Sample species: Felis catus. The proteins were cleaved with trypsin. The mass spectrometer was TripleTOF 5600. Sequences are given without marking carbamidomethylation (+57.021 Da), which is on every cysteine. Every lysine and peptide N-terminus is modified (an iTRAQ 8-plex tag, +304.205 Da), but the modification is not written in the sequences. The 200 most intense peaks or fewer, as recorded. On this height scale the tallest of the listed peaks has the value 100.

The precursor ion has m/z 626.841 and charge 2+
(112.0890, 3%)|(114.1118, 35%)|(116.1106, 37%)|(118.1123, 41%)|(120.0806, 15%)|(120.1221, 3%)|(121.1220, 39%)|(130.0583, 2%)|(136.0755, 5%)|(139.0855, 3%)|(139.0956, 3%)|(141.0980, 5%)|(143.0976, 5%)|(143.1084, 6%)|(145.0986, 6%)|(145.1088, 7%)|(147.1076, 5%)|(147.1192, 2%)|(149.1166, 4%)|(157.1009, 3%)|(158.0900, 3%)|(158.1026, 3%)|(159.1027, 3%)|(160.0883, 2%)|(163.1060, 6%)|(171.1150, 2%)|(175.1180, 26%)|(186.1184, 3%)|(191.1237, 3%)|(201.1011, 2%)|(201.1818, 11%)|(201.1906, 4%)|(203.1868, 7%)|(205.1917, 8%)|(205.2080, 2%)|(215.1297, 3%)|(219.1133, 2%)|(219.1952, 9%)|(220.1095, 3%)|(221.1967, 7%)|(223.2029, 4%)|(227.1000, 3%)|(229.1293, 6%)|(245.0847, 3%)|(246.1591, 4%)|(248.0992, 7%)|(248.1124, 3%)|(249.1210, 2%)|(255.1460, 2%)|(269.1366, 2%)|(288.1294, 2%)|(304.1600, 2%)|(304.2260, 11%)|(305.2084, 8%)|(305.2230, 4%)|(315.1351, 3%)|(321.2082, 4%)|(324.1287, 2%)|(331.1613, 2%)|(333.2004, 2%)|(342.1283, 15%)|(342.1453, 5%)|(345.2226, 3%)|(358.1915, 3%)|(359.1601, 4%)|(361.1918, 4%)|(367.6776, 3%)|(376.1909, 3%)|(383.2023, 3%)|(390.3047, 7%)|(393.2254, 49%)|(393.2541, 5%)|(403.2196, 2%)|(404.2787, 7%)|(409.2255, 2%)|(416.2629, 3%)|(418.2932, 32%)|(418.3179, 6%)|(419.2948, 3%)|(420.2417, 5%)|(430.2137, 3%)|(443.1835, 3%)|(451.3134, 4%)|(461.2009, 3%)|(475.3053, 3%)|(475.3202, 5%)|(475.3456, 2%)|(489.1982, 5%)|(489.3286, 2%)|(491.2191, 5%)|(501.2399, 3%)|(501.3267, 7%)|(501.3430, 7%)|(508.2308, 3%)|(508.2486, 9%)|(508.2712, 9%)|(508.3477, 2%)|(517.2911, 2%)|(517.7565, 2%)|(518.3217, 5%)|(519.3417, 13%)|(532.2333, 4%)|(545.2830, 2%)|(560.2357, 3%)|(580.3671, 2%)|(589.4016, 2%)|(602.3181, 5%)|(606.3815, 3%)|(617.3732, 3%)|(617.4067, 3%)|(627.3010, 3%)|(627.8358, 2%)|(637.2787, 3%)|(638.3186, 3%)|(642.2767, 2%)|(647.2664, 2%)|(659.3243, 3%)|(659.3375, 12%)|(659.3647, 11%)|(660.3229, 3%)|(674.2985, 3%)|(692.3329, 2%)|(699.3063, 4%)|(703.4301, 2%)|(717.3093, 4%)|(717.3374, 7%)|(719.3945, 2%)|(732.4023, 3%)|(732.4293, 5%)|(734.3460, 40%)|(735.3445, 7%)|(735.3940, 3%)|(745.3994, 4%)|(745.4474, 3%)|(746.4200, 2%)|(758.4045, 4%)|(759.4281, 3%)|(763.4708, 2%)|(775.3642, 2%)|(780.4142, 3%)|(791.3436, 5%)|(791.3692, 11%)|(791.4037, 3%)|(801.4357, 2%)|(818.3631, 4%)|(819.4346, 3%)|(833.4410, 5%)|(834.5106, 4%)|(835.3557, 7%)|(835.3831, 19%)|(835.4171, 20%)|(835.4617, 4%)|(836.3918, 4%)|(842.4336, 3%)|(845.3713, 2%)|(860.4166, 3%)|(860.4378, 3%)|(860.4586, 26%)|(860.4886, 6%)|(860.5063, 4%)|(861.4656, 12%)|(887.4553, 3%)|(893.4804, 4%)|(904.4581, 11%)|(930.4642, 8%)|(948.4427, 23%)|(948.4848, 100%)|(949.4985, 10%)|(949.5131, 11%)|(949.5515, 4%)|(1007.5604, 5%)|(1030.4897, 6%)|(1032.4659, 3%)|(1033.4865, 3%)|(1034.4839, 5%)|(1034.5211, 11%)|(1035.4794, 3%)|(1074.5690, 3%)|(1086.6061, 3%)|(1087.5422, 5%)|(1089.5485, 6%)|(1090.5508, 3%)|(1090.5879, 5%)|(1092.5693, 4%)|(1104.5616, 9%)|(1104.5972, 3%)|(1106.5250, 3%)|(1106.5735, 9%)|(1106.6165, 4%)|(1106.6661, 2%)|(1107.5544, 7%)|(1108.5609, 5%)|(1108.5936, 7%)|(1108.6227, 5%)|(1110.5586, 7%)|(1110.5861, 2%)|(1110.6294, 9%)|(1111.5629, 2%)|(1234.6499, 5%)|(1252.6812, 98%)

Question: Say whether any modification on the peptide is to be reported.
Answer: The answer is no.

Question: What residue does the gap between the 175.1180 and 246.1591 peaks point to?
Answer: For a gap of 71.0411, the match is alanine (A), with residue mass 71.0371.

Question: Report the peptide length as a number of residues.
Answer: Length: 8 residues.

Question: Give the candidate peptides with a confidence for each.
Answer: LTPEDFAR
P(correct): 99%
Close rivals: none

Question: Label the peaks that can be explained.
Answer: y1 175.1180; y2 246.1591; y3 393.2254; y4 508.2486; y5 637.2787; y6 734.3460; y6++ 367.6776; y7 835.3831; b1 418.2932; b2 519.3417; b4 745.4474; b5 860.4586; y1-NH3 158.0900; y2-NH3 229.1293; y3-NH3 376.1909; y4-NH3 491.2191; y6-NH3 717.3093; y6-NH3++ 359.1601; y7-NH3 818.3631; b2-H2O 501.3267; a1 390.3047; prec 1252.6812; internal-PED 342.1283; internal-PEDF 489.1982; internal-PEDFA 560.2357; tag ion 305.2084; reporter ion 114.1118; reporter ion 116.1106; reporter ion 118.1123; reporter ion 120.1221; reporter ion 121.1220; b1 13C 419.2948; y6 13C 735.3445; y7 13C 836.3918; b5 13C 861.4656

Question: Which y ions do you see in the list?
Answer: y1, y2, y3, y4, y5, y6 and y7.

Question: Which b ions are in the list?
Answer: b1, b2, b4 and b5.

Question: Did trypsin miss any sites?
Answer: None were missed.

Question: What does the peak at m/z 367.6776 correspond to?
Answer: Ion: y6++. m/z: 367.6776. Corresponds to the last 6 residues (PEDFAR), charge 2+.